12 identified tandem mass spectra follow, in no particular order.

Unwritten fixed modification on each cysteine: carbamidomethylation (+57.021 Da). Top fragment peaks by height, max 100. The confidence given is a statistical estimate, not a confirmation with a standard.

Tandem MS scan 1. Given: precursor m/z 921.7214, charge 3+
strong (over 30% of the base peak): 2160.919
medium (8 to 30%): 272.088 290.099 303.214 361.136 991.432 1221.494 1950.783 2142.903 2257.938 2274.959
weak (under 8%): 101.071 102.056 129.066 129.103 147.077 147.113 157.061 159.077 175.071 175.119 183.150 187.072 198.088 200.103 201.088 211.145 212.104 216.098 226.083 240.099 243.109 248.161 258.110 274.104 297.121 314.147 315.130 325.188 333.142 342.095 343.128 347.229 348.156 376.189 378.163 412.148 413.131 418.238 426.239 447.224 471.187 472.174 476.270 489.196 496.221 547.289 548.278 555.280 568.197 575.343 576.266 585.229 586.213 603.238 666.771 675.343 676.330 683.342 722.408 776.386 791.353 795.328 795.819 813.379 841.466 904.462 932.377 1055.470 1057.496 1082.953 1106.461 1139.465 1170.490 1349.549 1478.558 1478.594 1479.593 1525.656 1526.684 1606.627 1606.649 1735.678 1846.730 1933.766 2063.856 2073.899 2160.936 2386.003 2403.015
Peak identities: 175.119 y1 +R | 303.214 y2 +K | 418.238 y3 +D | 547.289 y4 +E | 676.330 y5 +E | 791.353 y6 +D | 991.432 y8 +AE | 496.221 y8 2+ | 1106.461 y9 +D | 1221.494 y10 +D | 1349.549 y11 +Q | 1478.594 y12 +E | 1606.649 y13 +Q | 1735.678 y14 +E | 932.377 y15 2+ +Q | 1950.783 y16 +S | 2063.856 y17 +L | 2160.919 y18 +P | 2274.959 y19 +N | 2403.015 y20 +Q | 175.071 b2 +SS | 290.099 b3 +D | 361.136 b4 +A | 489.196 b5 +Q | 603.238 b6 +N | 813.379 b8 +PL | 666.771 y11-NH3 2+ | 1846.730 y15-NH3 | 1933.766 y16-NH3 | 2142.903 y18-H2O | 2257.938 y19-NH3 | 2386.003 y20-NH3 | 157.061 b2-H2O | 272.088 b3-H2O | 343.128 b4-H2O | 471.187 b5-H2O | 585.229 b6-H2O | 586.213 b6-NH3 | 1525.656 b14-NH3 | 147.077 a2 | 333.142 a4 | 159.077 int. DA-CO | 183.150 int. PL-CO | 187.072 int. DA | 198.088 int. SQ-H2O | 200.103 int. AQ | 201.088 int. AE | 211.145 int. PL | 212.104 int. NP | 216.098 int. SQ | 240.099 int. QE-H2O | 243.109 int. QN | 258.110 int. QE | 274.104 int. SDA | 314.147 int. AQN | 315.130 int. DAQ | 325.188 int. NPL | 555.280 int. PLSQE | 101.071 imm(Q) | 102.056 imm(E)
Top hit: SSDAQNPLSQEQEQDDAEDEEDKR
Reliability: secure

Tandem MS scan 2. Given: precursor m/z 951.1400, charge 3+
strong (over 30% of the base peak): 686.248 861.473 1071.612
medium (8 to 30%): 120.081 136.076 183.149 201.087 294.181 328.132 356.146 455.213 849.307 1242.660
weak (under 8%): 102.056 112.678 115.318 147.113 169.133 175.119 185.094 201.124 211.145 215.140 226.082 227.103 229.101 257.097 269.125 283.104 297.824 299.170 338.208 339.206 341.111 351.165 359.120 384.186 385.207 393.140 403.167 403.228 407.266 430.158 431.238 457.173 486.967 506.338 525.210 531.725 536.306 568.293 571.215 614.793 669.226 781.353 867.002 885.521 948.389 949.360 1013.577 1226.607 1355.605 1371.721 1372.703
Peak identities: 147.113 y1 +K | 294.181 y2 +F | 407.266 y3 +I | 506.338 y4 +V | 861.473 y7 +PEE | 431.238 y7 2+ | 1071.612 y9 +PI | 536.306 y9 2+ | 1242.660 y11 +GN | 1371.721 y12 +E | 571.215 b5-NH3 | 686.248 b6-NH3 | 849.307 b7-NH3 | 948.389 b8-NH3 | 183.149 int. PI-CO | 201.087 int. AE | 201.124 int. VT | 211.145 int. PI | 215.140 int. TL | 227.103 int. PE | 269.125 int. GNP | 341.111 int. END-H2O | 356.146 int. PEE | 359.120 int. END | 393.140 int. NDY | 430.158 int. AEND | 455.213 int. PEEV | 102.056 imm(E) | 120.081 imm(F) | 136.076 imm(Y)
Top hit: CLAENDYVTTLSLEGNPIPEEVIFK
Reliability: probable

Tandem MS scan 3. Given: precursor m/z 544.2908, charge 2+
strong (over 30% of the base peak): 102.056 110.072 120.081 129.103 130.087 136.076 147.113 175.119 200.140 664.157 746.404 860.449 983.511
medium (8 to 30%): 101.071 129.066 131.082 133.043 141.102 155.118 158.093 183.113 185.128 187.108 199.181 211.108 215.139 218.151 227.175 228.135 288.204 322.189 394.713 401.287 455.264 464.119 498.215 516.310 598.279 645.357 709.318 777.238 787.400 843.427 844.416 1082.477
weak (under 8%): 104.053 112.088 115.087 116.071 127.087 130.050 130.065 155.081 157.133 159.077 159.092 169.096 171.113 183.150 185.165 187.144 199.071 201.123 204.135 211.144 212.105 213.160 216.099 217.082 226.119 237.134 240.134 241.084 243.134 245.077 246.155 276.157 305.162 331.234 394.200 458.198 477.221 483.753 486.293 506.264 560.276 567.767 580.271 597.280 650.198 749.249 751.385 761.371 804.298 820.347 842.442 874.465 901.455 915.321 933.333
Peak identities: 175.119 y1 +R | 288.204 y2 +I | 401.287 y3 +I | 516.310 y4 +D | 645.357 y5 +E | 746.404 y6 +T | 860.449 y7 +N | 228.135 b2 +NL | 158.093 y1-NH3 | 842.442 y7-H2O | 843.427 y7-NH3 | 211.108 b2-NH3 | 200.140 a2 | 102.056 imm(E) | 112.088 imm(R-NH3)
Top hit: NLNTEDIIR
Reliability: secure

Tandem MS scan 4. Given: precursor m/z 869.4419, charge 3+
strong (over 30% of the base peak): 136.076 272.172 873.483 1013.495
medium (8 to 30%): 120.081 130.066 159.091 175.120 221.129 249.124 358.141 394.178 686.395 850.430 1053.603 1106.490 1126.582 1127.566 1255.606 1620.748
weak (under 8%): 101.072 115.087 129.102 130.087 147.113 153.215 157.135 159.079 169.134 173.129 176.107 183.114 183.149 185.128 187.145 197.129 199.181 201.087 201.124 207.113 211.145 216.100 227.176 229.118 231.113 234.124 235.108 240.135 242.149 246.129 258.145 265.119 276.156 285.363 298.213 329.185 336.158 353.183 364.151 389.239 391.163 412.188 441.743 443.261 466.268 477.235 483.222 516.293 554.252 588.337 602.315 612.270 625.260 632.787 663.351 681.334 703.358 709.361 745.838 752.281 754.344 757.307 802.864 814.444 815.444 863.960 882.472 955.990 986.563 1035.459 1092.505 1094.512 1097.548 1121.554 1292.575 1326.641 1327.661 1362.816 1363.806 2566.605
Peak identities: 175.120 y1 +R | 272.172 y2 +P | 663.351 y5 +YID | 873.483 y7 +PL | 986.563 y8 +L | 1035.459 b9 | 1106.490 b10 +A | 1292.575 b11 +W | 754.344 b13 2+ +TN | 1620.748 b14 +L | 101.072 a2 | 329.185 int. TNL | 602.315 int. PLYID | 136.076 imm(Y) | 159.091 imm(W)
Top hit: AGM(ox)YDRPVEAWTNLLPLYIDPR
Reliability: probable

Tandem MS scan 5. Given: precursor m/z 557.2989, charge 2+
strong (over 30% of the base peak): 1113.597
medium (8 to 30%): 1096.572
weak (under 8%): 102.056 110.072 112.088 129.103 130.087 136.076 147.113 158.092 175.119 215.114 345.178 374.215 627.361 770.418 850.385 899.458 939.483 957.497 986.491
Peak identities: 175.119 y1 +R | 627.361 y7 | 957.497 y10 +MQA | 939.483 b10 | 158.092 y1-NH3 | 215.114 y2-NH3 | 1113.597 precursor | 112.088 imm(R-NH3)
Top hit: RMQAPVAGAGR
Reliability: probable

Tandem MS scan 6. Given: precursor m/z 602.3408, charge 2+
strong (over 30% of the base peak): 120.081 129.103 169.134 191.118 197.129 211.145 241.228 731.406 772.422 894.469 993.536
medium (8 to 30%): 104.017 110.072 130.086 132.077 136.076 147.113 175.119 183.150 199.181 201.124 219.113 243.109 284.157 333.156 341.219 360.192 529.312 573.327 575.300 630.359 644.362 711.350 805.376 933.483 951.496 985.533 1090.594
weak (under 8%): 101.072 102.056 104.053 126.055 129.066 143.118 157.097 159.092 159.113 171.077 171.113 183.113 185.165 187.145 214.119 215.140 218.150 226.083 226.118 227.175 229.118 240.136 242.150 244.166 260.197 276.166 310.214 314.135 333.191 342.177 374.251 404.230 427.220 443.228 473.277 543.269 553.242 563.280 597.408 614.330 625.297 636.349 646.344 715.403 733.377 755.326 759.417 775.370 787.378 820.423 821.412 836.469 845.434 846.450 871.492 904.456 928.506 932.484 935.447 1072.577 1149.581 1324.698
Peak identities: 175.119 y1 +R | 333.191 y3 +AS | 529.312 y5 +PV | 630.359 y6 +T | 731.406 y7 +T | 894.469 y8 +Y | 993.536 y9 +V | 1090.594 y10 +P | 211.145 b2 +LP | 310.214 b3 +V | 473.277 b4 +Y | 772.422 b7 +TTP | 871.492 b8 +V | 1072.577 y10-H2O | 183.150 a2 | 360.192 int. PVY | 136.076 imm(Y)
Top hit: LPVYTTPVASR
Reliability: secure

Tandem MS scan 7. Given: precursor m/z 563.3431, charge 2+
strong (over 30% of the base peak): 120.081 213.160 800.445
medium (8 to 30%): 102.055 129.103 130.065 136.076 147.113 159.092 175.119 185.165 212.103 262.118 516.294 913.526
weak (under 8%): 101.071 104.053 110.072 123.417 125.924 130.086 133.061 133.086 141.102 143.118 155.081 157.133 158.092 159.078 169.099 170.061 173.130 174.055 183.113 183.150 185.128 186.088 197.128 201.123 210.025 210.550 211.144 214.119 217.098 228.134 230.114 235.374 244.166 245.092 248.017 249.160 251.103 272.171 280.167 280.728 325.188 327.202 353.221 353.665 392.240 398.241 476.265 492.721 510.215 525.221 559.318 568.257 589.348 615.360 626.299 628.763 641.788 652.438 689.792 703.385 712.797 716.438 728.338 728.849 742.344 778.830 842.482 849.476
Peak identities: 175.119 y1 +R | 476.265 y4 +MAV | 589.348 y5 +L | 703.385 y6 +N | 800.445 y7 +P | 913.526 y8 +I | 213.160 b2 +LV | 158.092 y1-NH3 | 185.165 a2 | 183.150 int. IP-CO | 211.144 int. IP | 212.103 int. PN | 228.134 int. NL | 325.188 int. IPN | 104.053 imm(M)
Top hit: LVIPNLMAVR
Reliability: secure

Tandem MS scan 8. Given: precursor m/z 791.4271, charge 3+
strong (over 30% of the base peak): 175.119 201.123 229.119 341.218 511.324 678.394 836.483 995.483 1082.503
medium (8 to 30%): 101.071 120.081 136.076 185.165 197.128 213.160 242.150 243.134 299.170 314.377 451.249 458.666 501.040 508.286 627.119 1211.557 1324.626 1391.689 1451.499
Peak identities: 175.119 y1 +R | 508.286 y4 +AYV | 678.394 y6 +GI | 995.483 y9 +SDD | 1082.503 y10 +S | 1211.557 y11 +E | 1324.626 y12 +L | 213.160 b2 +VL | 341.218 b3 +Q | 511.324 b5 +VA | 836.483 b8 +PVE | 185.165 a2 | 197.128 int. PV | 201.123 int. VE-CO | 229.119 int. VE | 242.150 int. LQ | 243.134 int. LE | 299.170 int. QVA | 101.071 imm(Q) | 136.076 imm(Y)
Top hit: VLQVAPVEVLLESSDDGIAYVR
Reliability: secure

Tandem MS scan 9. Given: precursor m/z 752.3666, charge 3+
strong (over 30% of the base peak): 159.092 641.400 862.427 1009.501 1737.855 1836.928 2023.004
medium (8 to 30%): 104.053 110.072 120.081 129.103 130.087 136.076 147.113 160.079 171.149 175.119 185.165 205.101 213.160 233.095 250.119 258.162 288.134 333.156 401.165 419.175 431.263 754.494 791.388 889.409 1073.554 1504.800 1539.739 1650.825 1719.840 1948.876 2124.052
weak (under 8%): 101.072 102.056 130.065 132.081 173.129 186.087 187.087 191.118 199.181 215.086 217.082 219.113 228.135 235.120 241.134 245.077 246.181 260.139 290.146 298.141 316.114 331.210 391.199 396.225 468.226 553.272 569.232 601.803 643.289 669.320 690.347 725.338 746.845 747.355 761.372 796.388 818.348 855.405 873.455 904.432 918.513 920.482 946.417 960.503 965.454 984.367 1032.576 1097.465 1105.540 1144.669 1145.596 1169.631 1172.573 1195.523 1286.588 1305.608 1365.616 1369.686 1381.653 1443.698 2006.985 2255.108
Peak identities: 147.113 y1 +K | 246.181 y2 +V | 431.263 y4 +GQ | 641.400 y6 +PL | 1032.576 y9 +YDL | 1169.631 y10 +H | 1650.825 y15 | 1737.855 y16 +S | 1836.928 y17 +V | 2023.004 y18 +W | 2124.052 y19 +T | 233.095 b2 +MT | 419.175 b3 +W | 129.103 y1-H2O | 130.087 y1-NH3 | 1719.840 y16-H2O | 215.086 b2-H2O | 401.165 b3-H2O | 205.101 a2 | 186.087 int. GQ | 228.135 int. QV | 260.139 int. TW-CO | 288.134 int. TW | 396.225 int. PLGQ | 101.072 imm(Q) | 102.056 imm(E) | 104.053 imm(M) | 110.072 imm(H) | 136.076 imm(Y) | 159.092 imm(W)
Top hit: MTWVSGSHAEHYDLPLGQVK
Reliability: secure

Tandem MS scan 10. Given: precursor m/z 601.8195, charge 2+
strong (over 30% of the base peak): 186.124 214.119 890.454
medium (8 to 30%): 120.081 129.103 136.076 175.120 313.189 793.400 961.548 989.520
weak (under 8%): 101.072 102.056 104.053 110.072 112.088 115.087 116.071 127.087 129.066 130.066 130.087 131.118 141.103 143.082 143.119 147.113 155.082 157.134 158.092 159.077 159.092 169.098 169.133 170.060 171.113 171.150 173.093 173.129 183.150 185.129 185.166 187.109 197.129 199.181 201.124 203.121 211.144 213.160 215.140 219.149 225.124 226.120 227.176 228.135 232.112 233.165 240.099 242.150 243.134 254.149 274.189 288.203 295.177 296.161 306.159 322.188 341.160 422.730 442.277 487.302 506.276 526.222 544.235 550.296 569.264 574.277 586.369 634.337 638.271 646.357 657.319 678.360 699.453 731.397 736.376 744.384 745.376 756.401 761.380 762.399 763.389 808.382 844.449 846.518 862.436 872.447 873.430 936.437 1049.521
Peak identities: 175.120 y1 +R | 322.188 y2 +F | 550.296 y4 +VE | 736.376 y5 +W | 793.400 y6 +G | 890.454 y7 +P | 989.520 y8 +V | 214.119 b2 +NV | 313.189 b3 +V | 158.092 y1-NH3 | 872.447 y7-H2O | 873.430 y7-NH3 | 295.177 b3-H2O | 296.161 b3-NH3 | 186.124 a2 | 127.087 int. PG-CO | 155.082 int. PG | 169.133 int. VP-CO | 197.129 int. VP | 254.149 int. VPG | 341.160 int. PGW | 102.056 imm(E) | 112.088 imm(R-NH3) | 120.081 imm(F) | 159.092 imm(W)
Top hit: NVVPGWVEFR
Reliability: secure

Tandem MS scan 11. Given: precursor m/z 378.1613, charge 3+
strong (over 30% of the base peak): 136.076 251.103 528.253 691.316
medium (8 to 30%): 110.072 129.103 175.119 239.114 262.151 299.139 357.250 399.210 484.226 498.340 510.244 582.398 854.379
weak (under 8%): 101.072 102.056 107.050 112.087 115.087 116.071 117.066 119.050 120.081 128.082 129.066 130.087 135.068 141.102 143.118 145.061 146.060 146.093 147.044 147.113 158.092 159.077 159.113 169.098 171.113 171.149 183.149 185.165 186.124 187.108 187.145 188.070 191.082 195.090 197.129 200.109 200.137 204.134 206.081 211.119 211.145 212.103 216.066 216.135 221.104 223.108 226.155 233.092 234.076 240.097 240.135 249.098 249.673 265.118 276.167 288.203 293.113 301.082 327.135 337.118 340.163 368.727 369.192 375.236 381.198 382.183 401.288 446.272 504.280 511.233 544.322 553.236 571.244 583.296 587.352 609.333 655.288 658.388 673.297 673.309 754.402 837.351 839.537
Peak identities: 175.119 y1 +R | 262.151 y2 +S | 399.210 y3 +H | 200.109 y3 2+ | 528.253 y4 +E | 691.316 y5 +Y | 854.379 y6 +Y | 158.092 y1-NH3 | 381.198 y3-H2O | 382.183 y3-NH3 | 510.244 y4-H2O | 673.309 y5-H2O | 837.351 y6-NH3 | 251.103 a2 | 265.118 int. YE-CO | 293.113 int. YE | 299.139 int. YY-CO | 327.135 int. YY | 102.056 imm(E) | 110.072 imm(H) | 112.087 imm(R-NH3) | 136.076 imm(Y)
Top hit: DYYYEHSR
Reliability: secure

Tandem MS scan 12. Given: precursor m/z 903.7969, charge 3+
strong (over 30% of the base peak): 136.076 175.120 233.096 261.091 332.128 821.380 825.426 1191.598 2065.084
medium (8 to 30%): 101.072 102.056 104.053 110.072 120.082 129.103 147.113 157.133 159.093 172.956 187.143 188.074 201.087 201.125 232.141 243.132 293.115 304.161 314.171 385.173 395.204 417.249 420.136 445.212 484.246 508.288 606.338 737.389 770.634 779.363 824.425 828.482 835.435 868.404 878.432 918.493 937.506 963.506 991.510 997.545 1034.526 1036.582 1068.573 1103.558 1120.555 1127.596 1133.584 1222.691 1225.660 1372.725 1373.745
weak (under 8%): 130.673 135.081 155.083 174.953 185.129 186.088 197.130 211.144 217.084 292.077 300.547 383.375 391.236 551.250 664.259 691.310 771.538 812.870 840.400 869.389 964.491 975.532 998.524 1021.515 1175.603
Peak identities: 147.113 y1 +K | 391.236 y3 +LM | 835.435 y7 | 963.506 y9 +GA | 1372.725 y13 | 997.545 y20 2+ | 2065.084 y21 +A | 1068.573 y22 2+ +A | 261.091 b2 +ME | 332.128 b3 +A | 445.212 b4 +L | 129.103 y1-H2O | 825.426 y16-H2O 2+ | 233.096 a2 | 314.171 int. EAL | 395.204 int. VAHS | 101.072 imm(Q) | 102.056 imm(E) | 104.053 imm(M) | 110.072 imm(H)
Top hit: MEALEAAGAVVAHSPAQLGALMAELMK
Reliability: probable

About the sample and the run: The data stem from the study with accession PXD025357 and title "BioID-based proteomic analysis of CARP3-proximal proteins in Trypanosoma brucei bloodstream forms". Species: Trypanosoma brucei. The sample was digested using trypsin. The measurements were made on Q Exactive. Charge deconvolution was applied to those fragments whose charge was readable.